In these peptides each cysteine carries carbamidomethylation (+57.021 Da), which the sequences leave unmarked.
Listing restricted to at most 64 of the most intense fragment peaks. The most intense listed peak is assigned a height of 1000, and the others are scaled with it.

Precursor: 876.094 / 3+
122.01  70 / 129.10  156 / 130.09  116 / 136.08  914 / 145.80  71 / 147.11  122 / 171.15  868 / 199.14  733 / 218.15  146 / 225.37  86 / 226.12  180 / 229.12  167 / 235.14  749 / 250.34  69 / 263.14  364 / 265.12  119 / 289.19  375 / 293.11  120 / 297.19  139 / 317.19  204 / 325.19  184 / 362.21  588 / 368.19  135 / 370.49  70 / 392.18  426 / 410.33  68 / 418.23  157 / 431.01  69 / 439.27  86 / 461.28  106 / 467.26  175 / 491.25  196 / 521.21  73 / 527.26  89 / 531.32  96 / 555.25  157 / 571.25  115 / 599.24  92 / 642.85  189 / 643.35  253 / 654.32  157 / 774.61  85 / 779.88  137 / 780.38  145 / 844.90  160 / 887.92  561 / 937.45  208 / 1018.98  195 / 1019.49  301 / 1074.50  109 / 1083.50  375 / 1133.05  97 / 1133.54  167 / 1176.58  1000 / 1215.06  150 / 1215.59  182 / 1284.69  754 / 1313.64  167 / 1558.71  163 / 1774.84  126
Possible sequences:
  VVYVEYVSEGTSHPNYEAALEAAK | 99%
Mods: none
Chemical formula: C118H176N28O40
Fragment ions:
122.01  70 <unassigned> / 129.10  156 <y1-H2O> / 130.09  116 <y1-NH3> / 136.08  914 <Y immonium> / 145.80  71 <unassigned> / 147.11  122 <y1> / 171.15  868 <a2> / 199.14  733 <b2> / 218.15  146 <y2> / 225.37  86 <unassigned> / 226.12  180 <unassigned> / 229.12  167 <int. VE> / 235.14  749 <int. VY-CO> / 250.34  69 <unassigned> / 263.14  364 <int. VY> / 265.12  119 <int. EY-CO> / 289.19  375 <y3> / 293.11  120 <int. EY> / 297.19  139 <unassigned> / 317.19  204 <unassigned> / 325.19  184 <unassigned> / 362.21  588 <b3> / 368.19  135 <unassigned> / 370.49  70 <unassigned> / 392.18  426 <int. YVE> / 410.33  68 <unassigned> / 418.23  157 <y4> / 431.01  69 <unassigned> / 439.27  86 <unassigned> / 461.28  106 <b4> / 467.26  175 <unassigned> / 491.25  196 <int. VYVE> / 521.21  73 <unassigned> / 527.26  89 <unassigned> / 531.32  96 <y5> / 555.25  157 <int. YVEY> / 571.25  115 <unassigned> / 599.24  92 <unassigned> / 642.85  189 <unassigned> / 643.35  253 <unassigned> / 654.32  157 <unassigned> / 774.61  85 <unassigned> / 779.88  137 <y15^2> / 780.38  145 <y15^2+i> / 844.90  160 <unassigned> / 887.92  561 <y17^2> / 937.45  208 <y18^2> / 1018.98  195 <y19^2> / 1019.49  301 <y19^2+i> / 1074.50  109 <y20-H2O^2> / 1083.50  375 <y20^2> / 1133.05  97 <y21^2> / 1133.54  167 <y21^2+i> / 1176.58  1000 <y11> / 1215.06  150 <unassigned> / 1215.59  182 <unassigned> / 1284.69  754 <unassigned> / 1313.64  167 <b12> / 1558.71  163 <unassigned> / 1774.84  126 <y17>

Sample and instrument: Cleavage enzyme: trypsin. How were the spectra acquired? On Q Exactive HF, using HCD.